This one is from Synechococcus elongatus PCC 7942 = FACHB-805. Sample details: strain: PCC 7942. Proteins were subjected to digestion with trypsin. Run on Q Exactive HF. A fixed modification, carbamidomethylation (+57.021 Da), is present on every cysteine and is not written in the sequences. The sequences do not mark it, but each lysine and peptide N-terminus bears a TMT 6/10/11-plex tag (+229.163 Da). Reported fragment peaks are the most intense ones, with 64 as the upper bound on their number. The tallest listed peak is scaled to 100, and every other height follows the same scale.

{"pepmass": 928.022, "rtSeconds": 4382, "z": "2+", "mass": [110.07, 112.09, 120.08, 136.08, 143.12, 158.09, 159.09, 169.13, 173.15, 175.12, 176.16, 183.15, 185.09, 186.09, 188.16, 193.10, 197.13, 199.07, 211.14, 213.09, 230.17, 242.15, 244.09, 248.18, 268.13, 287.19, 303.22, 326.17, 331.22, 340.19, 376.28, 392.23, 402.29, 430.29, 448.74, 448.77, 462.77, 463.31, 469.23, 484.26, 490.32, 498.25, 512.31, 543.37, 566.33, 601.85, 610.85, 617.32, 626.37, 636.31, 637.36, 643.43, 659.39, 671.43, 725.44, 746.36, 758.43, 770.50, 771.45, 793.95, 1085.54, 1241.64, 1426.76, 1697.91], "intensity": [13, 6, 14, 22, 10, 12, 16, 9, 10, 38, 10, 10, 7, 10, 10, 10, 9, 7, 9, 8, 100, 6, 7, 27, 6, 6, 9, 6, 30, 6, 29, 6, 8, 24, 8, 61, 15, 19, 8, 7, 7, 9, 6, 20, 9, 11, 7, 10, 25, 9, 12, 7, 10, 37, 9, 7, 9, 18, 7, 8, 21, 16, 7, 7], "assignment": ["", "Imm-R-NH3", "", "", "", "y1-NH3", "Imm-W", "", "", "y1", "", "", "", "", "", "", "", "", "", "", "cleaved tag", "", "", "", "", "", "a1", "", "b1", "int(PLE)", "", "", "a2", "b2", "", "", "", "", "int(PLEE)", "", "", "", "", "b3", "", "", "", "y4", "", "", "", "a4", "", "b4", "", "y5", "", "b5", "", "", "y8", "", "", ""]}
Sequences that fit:
1. TVLQVPLEEWQQR - almost certain
Mods: only the fixed ones
Formula: C81[13C]4H136N21[15N]O24
Explained intensity: 41%
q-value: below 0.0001